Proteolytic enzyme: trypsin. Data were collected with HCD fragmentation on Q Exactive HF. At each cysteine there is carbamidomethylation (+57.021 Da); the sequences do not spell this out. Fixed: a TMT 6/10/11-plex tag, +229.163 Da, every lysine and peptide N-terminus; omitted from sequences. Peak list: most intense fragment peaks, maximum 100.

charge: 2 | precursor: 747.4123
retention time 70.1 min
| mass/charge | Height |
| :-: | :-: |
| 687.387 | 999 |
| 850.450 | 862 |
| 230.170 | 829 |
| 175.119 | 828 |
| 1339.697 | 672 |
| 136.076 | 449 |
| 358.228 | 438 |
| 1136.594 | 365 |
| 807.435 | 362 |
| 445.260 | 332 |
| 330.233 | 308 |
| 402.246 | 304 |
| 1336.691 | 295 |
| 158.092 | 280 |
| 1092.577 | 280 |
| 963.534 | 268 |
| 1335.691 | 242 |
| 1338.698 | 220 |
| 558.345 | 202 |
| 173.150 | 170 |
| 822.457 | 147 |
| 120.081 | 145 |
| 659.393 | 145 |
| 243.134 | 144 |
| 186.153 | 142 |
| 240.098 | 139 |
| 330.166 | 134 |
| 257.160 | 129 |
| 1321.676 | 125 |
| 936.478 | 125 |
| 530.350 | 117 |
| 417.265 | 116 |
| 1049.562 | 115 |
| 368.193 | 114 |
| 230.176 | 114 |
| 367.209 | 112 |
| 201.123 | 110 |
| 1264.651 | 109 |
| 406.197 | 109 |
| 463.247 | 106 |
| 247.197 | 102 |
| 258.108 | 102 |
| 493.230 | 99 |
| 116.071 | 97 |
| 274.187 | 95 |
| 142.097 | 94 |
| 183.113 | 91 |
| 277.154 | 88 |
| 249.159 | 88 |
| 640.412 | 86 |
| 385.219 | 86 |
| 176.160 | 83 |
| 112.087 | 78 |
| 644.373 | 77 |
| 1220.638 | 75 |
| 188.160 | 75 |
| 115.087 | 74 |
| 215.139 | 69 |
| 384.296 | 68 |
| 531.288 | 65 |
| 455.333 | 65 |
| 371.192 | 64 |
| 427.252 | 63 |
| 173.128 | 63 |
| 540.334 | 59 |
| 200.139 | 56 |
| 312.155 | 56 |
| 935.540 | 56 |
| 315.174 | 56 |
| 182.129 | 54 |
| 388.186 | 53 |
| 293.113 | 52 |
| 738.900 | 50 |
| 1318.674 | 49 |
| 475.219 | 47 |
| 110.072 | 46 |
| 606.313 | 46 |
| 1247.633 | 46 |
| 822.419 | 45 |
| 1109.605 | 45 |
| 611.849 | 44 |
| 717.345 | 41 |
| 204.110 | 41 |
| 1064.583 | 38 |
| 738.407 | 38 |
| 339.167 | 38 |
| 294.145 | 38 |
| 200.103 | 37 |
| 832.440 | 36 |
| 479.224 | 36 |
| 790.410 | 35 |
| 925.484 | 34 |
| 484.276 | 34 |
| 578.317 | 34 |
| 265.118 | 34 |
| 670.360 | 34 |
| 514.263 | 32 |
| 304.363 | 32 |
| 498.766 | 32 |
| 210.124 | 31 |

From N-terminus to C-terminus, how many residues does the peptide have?
10 residues long.

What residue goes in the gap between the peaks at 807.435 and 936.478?
Gap: 129.043 | Match: glutamate (E) | Residue mass: 129.043

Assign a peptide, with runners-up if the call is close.
QSLEYLEQVR
Probability correct: 99%
Could also be: -

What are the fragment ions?
immonium R-NH3 112.09, immonium Y 136.08, y1-NH3+ 158.09, int. SL-CO 173.13, y1+ 175.12, int. SL-H2O 183.11, int. SL 201.12, int. LE-CO 215.14, intact tag 230.17, int. EQ-H2O 240.10, int. LE 243.13, int. YL-CO 249.16, y2-NH3+ 257.16, int. EQ 258.11, int. EY-CO 265.12, y2+ 274.19, int. YL 277.15, int. EY 293.11, int. SLE-H2O 312.16, int. SLE 330.17, a1+ 330.23, b1+ 358.23, int. LEQ 371.19, y3-NH3+ 385.22, int. LEY-H2O 388.19, y3+ 402.25, int. LEY 406.20, a2+ 417.27, b2-H2O+ 427.25, b2+ 445.26, int. SLEY 493.23, y4-NH3+ 514.26, a3+ 530.35, y4+ 531.29, b3-H2O+ 540.33, b3+ 558.35, y5+ 644.37, a4+ 659.39, b4-NH3+ 670.36, b4+ 687.39, precursor-H2O++ 738.41, precursor-NH3++ 738.90, y6-NH3+ 790.41, y6+ 807.44, a5+ 822.46, b5-H2O+ 832.44, b5+ 850.45, a6+ 935.54, y7+ 936.48, b6+ 963.53, y8+ 1049.56, a7+ 1064.58, b7+ 1092.58, y9+ 1136.59, b8+ 1220.64

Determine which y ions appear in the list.
y1, y2, y3, y4, y5, y6, y7, y8 and y9.

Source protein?
GTP-binding protein 4 (GTPBP4, Q9BZE4), residues 146 to 155.